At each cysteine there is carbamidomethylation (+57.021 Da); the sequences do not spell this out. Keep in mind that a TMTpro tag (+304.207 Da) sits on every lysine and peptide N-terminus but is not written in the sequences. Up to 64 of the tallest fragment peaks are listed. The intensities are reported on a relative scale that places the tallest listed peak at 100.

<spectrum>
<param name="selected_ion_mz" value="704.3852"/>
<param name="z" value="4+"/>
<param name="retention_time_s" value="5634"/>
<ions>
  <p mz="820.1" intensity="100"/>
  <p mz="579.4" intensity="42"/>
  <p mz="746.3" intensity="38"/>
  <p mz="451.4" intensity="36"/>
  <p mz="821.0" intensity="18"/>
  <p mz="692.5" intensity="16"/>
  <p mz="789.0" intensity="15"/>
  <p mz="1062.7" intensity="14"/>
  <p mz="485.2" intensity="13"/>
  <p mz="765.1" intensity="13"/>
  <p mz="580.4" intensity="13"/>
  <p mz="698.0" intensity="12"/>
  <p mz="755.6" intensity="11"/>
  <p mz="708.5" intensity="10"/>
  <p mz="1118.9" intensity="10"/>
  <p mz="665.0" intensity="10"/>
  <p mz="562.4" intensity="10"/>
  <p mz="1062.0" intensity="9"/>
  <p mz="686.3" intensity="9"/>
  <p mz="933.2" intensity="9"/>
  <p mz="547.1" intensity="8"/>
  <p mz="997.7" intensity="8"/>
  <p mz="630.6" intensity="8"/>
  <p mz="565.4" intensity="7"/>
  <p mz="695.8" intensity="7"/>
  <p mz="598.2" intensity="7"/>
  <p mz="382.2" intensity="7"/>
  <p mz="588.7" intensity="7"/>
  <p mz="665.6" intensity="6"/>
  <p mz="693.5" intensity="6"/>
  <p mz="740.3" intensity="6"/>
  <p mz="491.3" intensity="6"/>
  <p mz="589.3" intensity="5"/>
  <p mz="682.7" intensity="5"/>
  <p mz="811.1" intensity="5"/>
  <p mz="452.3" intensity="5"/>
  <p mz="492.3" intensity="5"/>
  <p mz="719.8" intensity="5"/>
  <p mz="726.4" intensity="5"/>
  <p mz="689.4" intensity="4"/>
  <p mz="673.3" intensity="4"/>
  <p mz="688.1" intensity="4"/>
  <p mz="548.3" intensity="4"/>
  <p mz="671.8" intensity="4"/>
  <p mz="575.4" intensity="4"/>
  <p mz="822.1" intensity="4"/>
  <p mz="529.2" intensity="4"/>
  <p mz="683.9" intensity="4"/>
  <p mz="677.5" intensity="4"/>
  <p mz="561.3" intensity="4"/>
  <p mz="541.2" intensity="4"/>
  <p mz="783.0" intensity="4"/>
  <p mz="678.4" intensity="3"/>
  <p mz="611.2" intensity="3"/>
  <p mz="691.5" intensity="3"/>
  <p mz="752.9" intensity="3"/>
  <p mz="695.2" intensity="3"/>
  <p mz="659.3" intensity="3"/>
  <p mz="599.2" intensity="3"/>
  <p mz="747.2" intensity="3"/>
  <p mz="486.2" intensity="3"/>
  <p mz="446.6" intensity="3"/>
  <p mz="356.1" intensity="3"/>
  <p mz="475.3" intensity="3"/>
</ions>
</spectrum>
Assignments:
451.4  y1
452.3  y1 isotope
562.4  b3
579.4  y2
580.4  y2 isotope
692.5  y3
693.5  y3 isotope
698.0  b9 2+
755.6  b10 2+
820.1  b11 2+
933.2  b13 2+
1062.0  b15 2+
1118.9  b16 2+
ID: GSLGSQGAKDEPEEELQK - 99%
Mods: only the fixed ones
Precursor error: -4.0 ppm
Share of listed intensity explained: 45%
Cleavages seen: 8 of 17
Taxon: Homo sapiens
Observed mass: 2813.512 Da

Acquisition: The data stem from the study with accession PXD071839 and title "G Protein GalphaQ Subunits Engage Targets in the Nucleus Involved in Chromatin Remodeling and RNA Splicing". The sample was sourced from Homo sapiens. Recorded for this sample: strain: HEK293A; material: cells; extract: streptavidin pulldown of biotinylated proteins; multiplexed conditions: Galphaq(Q209L)-TurboID, Galphaq(wild type)-TurboID, TurboID-CaaX control. Digestion: trypsin. The measurements used Orbitrap Fusion as the mass spectrometer and CID for fragmentation. Fragment masses are of low resolution, good to about 0.5 m/z.